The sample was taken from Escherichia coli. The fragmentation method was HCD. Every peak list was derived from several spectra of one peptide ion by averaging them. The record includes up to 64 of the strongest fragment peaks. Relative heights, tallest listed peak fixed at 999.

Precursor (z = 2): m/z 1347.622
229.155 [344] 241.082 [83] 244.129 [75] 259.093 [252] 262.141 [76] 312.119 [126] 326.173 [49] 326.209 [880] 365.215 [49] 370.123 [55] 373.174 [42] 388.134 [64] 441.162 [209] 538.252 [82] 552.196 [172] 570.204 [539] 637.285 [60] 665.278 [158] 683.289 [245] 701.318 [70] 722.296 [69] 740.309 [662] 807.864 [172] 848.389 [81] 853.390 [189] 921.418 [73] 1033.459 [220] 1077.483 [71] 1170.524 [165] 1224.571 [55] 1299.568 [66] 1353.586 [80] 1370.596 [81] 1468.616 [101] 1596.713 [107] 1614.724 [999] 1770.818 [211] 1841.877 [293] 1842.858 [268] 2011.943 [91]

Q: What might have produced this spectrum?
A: E(-18.01)AEEELGIAGVPFAEHGQFYFEDK (prob. 0.99)

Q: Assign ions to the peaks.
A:
- y13, 1614.724
- b7, 740.309
- b5, 570.204
- y16, 1841.877
- y16 iso1, 1842.858
- internal-EE, 259.093
- b6, 683.289
- y8, 1033.459
- y15, 1770.818
- b4, 441.162
- b8, 853.390
- y13 2+, 807.864
- b5-H2O, 552.196
- y9, 1170.524
- b6-H2O, 665.278
- b3, 312.119
- y13-H2O, 1596.713
- y18, 2011.943
- internal-EE-H2O, 241.082
- y4, 538.252
- y6, 848.389
- y11, 1370.596
- y11-NH3, 1353.586
- y2, 262.141
- y2-H2O, 244.129
- y16 2+, 921.418
- y5, 701.318
- b7-H2O, 722.296
- y10, 1299.568
- internal-EEE, 388.134
- internal-EEE-H2O, 370.123
- y3-H2O, 373.174